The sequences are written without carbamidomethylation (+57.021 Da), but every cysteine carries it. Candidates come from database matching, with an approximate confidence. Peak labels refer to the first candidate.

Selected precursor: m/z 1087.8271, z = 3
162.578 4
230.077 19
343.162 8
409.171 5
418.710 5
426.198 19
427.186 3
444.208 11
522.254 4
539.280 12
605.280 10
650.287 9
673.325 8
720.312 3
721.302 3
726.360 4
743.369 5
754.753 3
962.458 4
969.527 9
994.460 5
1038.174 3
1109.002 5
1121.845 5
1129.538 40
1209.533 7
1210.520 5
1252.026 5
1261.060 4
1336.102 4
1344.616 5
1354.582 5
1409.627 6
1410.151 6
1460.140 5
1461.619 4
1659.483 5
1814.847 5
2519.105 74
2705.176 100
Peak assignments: [(605.280, "y5"), (720.312, "y6 +D"), (1129.538, "y10"), (1814.847, "y16"), (1209.533, "y22^2+"), (2519.105, "y23 +T"), (2705.176, "y24 +W"), (1409.627, "y25^2+ +L"), (1460.140, "y26^2+ +T"), (230.077, "b2 +DN"), (343.162, "b3 +L"), (444.208, "b4 +T"), (743.369, "b6 +LW"), (426.198, "b4-H2O"), (427.186, "b4-NH3"), (539.280, "b5-H2O"), (726.360, "b6-NH3")]
Suggested sequence: DNLTLWTSDTQGDGEEQNKPALQDAEEEK
Reliability: fairly high
Other contenders: none
Modified residues: none
Molecular formula: C135H209N37O57
Theoretical neutral mass: 3260.4593 Da
Precursor mass error: +0.1 ppm
Explained intensity: 74%
Bonds covered: 10 of 28
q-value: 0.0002
Source protein: 14-3-3 protein epsilon (ywhae2, A0A6P6PT57)
Measured neutral mass: 3260.459 Da

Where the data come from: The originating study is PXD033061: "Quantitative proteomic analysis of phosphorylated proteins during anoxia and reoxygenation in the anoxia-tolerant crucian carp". Sample species: Carassius carassius. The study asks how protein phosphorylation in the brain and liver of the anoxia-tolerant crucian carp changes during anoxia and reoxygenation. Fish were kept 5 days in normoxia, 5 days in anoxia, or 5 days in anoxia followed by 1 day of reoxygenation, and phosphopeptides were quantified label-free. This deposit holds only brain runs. Protease: trypsin. Measured on Q Exactive.